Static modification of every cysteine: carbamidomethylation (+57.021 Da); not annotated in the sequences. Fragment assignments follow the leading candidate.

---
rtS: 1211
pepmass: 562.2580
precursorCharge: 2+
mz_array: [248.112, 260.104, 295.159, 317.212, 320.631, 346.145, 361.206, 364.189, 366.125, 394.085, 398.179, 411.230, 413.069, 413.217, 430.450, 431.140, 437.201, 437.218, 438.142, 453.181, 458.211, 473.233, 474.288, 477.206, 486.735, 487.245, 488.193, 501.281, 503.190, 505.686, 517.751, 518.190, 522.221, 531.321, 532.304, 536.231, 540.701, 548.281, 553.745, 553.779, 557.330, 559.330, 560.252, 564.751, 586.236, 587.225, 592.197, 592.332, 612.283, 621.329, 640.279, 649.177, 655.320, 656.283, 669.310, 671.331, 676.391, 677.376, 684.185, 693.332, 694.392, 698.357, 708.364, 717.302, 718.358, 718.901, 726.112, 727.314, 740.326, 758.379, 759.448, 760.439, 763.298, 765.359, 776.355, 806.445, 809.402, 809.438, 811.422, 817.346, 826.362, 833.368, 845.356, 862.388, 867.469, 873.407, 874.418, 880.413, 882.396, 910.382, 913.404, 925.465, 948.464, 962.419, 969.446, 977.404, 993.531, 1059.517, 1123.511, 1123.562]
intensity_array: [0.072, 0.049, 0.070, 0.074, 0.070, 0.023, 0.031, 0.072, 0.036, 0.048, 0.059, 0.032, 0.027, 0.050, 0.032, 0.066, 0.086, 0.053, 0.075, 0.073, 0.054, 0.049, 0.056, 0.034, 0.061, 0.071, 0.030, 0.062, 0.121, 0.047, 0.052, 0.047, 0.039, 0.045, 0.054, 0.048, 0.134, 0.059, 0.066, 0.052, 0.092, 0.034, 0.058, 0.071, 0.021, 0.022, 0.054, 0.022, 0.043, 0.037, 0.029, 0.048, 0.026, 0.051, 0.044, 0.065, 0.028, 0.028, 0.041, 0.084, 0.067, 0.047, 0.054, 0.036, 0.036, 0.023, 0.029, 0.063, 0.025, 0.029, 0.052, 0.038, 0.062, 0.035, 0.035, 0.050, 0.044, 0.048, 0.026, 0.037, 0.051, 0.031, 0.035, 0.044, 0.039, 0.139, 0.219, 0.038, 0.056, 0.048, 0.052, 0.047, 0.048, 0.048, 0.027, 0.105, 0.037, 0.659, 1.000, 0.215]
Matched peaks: 1123.511 [parent], 873.407 [y7], 503.190 [b4], 977.404 [b8], 557.330 [y5-CH4SO], 553.745 [parent-NH3++], 763.298 [b6], 474.288 [y4], 437.218 [y7++], 913.404 [b8-CH4SO], 862.388 [b7], 621.329 [y5], 366.125 [b3], 361.206 [y3], 758.379 [y6]
Match: SYDHM[Oxidation]LVDK 90%
Error: -0.1 ppm
Share of listed intensity explained: 28%
Backbone bonds with an ion: 7 of 8
From protein: Small ribosomal subunit protein uS10 (rpsJ, A5FMY2)
Residues: 11-19
Measured neutral mass: 1122.501 Da

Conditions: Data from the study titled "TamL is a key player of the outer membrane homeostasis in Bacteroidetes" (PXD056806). The sample was prepared from Flavobacterium johnsoniae. Sample details: medium: CYE medium. The digest was prepared with trypsin. The instrument used was timsTOF Pro.